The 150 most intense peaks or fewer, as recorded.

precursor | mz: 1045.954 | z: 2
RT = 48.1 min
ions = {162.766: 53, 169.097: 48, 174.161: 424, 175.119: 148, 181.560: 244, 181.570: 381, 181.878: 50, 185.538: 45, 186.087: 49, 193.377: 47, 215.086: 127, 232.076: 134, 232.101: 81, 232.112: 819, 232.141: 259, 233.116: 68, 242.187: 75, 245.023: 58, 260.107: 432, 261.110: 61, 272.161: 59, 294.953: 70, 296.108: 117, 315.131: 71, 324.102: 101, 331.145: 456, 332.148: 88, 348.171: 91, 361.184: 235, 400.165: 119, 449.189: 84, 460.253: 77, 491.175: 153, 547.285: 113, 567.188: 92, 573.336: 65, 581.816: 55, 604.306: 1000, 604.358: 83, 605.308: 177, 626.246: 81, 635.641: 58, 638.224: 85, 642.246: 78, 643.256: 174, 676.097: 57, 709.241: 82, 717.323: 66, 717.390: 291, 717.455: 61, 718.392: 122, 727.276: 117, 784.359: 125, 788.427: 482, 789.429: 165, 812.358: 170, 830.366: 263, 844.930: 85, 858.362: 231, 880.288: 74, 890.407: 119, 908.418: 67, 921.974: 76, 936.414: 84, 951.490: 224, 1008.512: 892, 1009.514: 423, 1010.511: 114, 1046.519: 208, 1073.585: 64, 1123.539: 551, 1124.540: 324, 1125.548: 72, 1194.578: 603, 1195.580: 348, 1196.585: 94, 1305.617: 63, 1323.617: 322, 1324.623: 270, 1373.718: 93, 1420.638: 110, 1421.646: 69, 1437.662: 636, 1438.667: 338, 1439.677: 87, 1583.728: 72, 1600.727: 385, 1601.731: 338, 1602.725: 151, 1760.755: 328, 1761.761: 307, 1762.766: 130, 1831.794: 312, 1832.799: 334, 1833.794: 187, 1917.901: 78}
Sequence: C[+57.0215]VAC[+57.0215]YNEADGYAIGSVEGR [firm, 99%]
Theoretical neutral mass: 2089.8833 Da
Share of listed intensity explained: 73%
Species: Saccharomyces cerevisiae
Precursor neutral mass: 2089.893 Da
Stretches of unproven order: C1-V2
Annotation:
175.119	y1
232.141	y2
361.184	y3
460.253	y4
547.285	y5
604.306	y6
717.390	y7
788.427	y8
951.490	y9
1008.512	y10
1123.539	y11
1194.578	y12
1323.617	y13
1437.662	y14
1600.727	y15
1760.755	y16
1831.794	y17
260.107	b2
331.145	b3
491.175	b4
1305.617	y13-18
1420.638	y14-17
232.112	a2
232.076	int(AC[+57.0215])
296.108	int(C[+57.0215]Y-28)
315.131	int(NEA)
324.102	int(C[+57.0215]Y)
567.188	int(C[+57.0215]YNE)
233.116	a2 M+1
261.110	b2 M+1
332.148	b3 M+1
605.308	y6 M+1
718.392	y7 M+1
789.429	y8 M+1
1009.514	y10 M+1
1010.511	y10 M+2
1124.540	y11 M+1
1125.548	y11 M+2
1195.580	y12 M+1
1196.585	y12 M+2
1324.623	y13 M+1
1421.646	y14-17 M+1
1438.667	y14 M+1
1439.677	y14 M+2
1601.731	y15 M+1
1602.725	y15 M+2
1761.761	y16 M+1
1762.766	y16 M+2
1832.799	y17 M+1
1833.794	y17 M+2

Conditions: Species of origin: Saccharomyces cerevisiae. Recorded for this sample: material: cells; medium: medium lacking leucine and uracil. The sample was digested using trypsin. Fragmentation was carried out by HCD, with Orbitrap Eclipse as the instrument.